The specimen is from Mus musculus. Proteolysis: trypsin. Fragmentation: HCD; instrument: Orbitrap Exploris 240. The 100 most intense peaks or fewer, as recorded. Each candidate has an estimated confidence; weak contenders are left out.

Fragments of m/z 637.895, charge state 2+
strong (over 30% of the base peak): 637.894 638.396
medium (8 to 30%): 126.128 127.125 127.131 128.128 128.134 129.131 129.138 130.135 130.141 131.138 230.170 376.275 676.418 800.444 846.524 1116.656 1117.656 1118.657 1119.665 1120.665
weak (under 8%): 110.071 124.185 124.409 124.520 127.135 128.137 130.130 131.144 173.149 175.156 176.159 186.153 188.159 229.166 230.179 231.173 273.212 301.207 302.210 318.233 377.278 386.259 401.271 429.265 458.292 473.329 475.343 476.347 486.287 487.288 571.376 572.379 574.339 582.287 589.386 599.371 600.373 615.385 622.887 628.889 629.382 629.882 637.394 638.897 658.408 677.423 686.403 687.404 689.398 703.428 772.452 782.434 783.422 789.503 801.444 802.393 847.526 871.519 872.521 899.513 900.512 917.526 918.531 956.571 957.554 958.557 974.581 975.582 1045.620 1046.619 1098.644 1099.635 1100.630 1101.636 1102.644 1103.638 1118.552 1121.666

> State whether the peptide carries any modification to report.
Yes. Modification list: a TMT 6/10/11-plex tag on the N-terminus and a TMT 6/10/11-plex tag on K8.

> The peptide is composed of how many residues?
It has 8 residues.

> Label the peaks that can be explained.
m/z 637.894: parent++
m/z 638.396: parent++ 13C
m/z 128.134: reporter
m/z 128.128: reporter
m/z 127.131: reporter
m/z 230.170: tag ion
m/z 127.125: reporter
m/z 130.135: reporter
m/z 130.141: reporter
m/z 129.131: reporter
m/z 129.138: reporter
m/z 126.128: reporter
m/z 131.138: reporter
m/z 376.275: y1+
m/z 676.418: y4+
m/z 846.524: y6+
m/z 800.444: b6+
m/z 301.207: b1+
m/z 599.371: b4+
m/z 429.265: b2+
m/z 131.144: reporter
m/z 974.581: y7+
m/z 629.382: parent-NH3++
m/z 486.287: b3+
m/z 899.513: b7+
m/z 273.212: a1+
m/z 475.343: y2+
m/z 686.403: b5+
m/z 571.376: y3-H2O+
m/z 589.386: y3+
m/z 957.554: y7-NH3+
m/z 789.503: y5+
m/z 629.882: parent-NH3++ 13C
m/z 871.519: a7+
m/z 801.444: b6+ 13C
m/z 628.889: parent-H2O++
m/z 677.423: y4+ 13C
m/z 401.271: a2+
m/z 975.582: y7+ 13C
m/z 900.512: b7+ 13C
m/z 847.526: y6+ 13C
m/z 658.408: y4-H2O+
m/z 782.434: b6-H2O+
m/z 772.452: a6+
m/z 476.347: y2+ 13C
m/z 638.897: parent++ 13C2
m/z 956.571: y7-H2O+
m/z 687.404: b5+ 13C
m/z 377.278: y1+ 13C
m/z 872.521: a7+ 13C
m/z 600.373: b4+ 13C
m/z 127.135: reporter
m/z 487.288: b3+ 13C
m/z 958.557: y7-NH3+ 13C
m/z 458.292: a3+
m/z 231.173: tag ion 13C
m/z 302.210: b1+ 13C
m/z 572.379: y3-H2O+ 13C
m/z 783.422: b6-NH3+
m/z 130.130: reporter
m/z 128.137: reporter

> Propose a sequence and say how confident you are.
[TMT6plex]-AQGLSNVK[TMT6plex] (0.99)

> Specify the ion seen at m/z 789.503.
m/z 789.503 corresponds to y5+, i.e. the last 5 residues (LSNVK), charge 1+.

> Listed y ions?
y1, y2, y3, y4, y5, y6 and y7.

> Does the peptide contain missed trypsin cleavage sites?
Zero.